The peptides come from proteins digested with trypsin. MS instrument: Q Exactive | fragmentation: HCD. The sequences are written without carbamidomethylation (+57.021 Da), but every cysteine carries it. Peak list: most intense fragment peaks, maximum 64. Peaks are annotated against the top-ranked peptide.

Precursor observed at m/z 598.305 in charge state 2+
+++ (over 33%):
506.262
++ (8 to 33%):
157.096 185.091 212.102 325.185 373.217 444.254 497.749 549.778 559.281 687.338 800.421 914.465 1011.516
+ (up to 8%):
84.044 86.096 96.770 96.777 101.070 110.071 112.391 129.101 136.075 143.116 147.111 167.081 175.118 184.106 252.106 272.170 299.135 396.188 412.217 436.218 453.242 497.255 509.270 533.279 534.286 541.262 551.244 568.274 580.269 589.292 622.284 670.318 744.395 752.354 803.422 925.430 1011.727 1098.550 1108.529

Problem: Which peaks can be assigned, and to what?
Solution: 175.118 = y1 +R; 373.217 = y3 +PT; 444.254 = y4 +A; 559.281 = y5 +D; 687.338 = y6 +Q; 800.421 = y7 +L; 914.465 = y8 +N; 1011.516 = y9 +P; 506.262 = y9++; 1098.550 = y10 +S; 549.778 = y10++; 185.091 = b2 +PS; 396.188 = b4 +PN; 509.270 = b5 +L; 752.354 = b7 +QD; 670.318 = y6-NH3; 497.255 = y9-H2O++; 497.749 = y9-NH3++; 167.081 = b2-H2O; 157.096 = a2; 184.106 = internal-PN-CO; 212.102 = internal-PN; 299.135 = internal-SPN; 325.185 = internal-PNL; 412.217 = internal-SPNL; 453.242 = internal-PNLQ; 568.274 = internal-PNLQD; 84.044 = immonium Q-NH3; 86.096 = immonium L/I; 101.070 = immonium Q

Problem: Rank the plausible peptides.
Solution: PSPNLQDAPTR
Match confidence: 0.99
Other contenders: -